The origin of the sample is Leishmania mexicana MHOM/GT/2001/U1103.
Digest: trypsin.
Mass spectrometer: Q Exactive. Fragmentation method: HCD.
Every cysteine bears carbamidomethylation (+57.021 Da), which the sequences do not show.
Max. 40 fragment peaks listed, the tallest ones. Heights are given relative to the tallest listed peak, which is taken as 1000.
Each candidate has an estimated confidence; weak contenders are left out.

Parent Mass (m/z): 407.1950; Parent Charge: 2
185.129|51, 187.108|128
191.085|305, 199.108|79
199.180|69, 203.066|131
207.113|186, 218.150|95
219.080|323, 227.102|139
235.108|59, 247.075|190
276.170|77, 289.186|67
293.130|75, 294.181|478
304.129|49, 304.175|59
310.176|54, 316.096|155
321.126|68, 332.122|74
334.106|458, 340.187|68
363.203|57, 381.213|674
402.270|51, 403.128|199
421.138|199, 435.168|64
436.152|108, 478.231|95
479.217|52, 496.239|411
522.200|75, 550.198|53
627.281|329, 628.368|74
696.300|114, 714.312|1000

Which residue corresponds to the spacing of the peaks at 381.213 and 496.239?
Peak-to-peak difference 115.026; matches aspartate (D), residue mass 115.027.

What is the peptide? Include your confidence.
VSMDSFK - 99%

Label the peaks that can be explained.
b2 (187.11) | internal SM-CO (191.09) | internal DS (203.07) | internal SF-CO (207.11) | internal SM (219.08) | internal SF (235.11) | internal MD (247.08) | y2-H2O (276.17) | y2 (294.18) | internal SMD-H2O (316.10) | internal SMD (334.11) | y3-H2O (363.20) | y3 (381.21) | internal SMDS (421.14) | y4-H2O (478.23) | y4-NH3 (479.22) | y4 (496.24) | y5 (627.28) | y6-H2O (696.30) | y6 (714.31)

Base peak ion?
mz=714.312; ion=y6; description=the last 6 residues (SMDSFK), charge 1+